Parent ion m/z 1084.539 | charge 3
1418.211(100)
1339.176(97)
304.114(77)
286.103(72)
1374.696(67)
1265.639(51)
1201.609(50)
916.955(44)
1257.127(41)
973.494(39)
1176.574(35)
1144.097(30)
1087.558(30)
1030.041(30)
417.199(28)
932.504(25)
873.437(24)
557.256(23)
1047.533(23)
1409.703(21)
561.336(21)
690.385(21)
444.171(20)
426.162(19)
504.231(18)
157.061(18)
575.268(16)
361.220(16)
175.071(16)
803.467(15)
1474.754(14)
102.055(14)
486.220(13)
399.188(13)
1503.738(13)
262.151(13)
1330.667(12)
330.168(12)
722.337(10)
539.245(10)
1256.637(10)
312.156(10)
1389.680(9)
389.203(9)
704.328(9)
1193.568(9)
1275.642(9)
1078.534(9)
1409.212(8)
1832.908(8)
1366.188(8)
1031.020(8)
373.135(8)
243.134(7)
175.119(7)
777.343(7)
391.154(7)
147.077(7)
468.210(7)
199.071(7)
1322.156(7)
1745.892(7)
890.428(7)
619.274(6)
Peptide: SSELSAFQDLDILSGGKNNVEDEIESIVSR (confidence 99%)
Formula: C137H223N37O54
Calculated mass: 3250.5841 Da
Matched intensity: 91%
From protein: non-specific protein-tyrosine kinase (Celly_2644, F0R9W6)
Position in protein: 60-89
Matched peaks:
102.055	immonium E
147.077	a2
157.061	b2-H2O
175.071	b2
175.119	y1
243.134	int(EL)
262.151	y2
286.103	b3-H2O
304.114	b3
312.156	int(SEL-H2O)
330.168	int(SEL)
361.220	y3
389.203	a4
399.188	b4-H2O
417.199	b4
486.220	b5-H2O
504.231	b5
557.256	b6-H2O
561.336	y5
575.268	b6
690.385	y6
704.328	b7-H2O
722.337	b7
803.467	y7
873.437	y16++
916.955	y17++
932.504	y8
973.494	y18++
1030.041	y19++
1047.533	y9
1078.534	prec-H2O+++
1087.558	y20++
1144.097	y21++
1176.574	y10
1201.609	y22++
1256.637	y23-H2O++
1257.127	y23-NH3++
1265.639	y23++
1275.642	y11
1330.667	y24-NH3++
1339.176	y24++
1366.188	y25-NH3++
1374.696	y25++
1389.680	y12
1409.212	y26-H2O++
1409.703	y26-NH3++
1418.211	y26++
1474.754	y27++
1503.738	y13
1745.892	y16
1832.908	y17

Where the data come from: The study's record names Cellulophaga lytica and Pseudosulfitobacter pseudonitzschiae. Sample details: material: cells from agar colonies; medium: RMAR agar (1.2% agar). Digestion: trypsin. Setup: Orbitrap Exploris 480, HCD.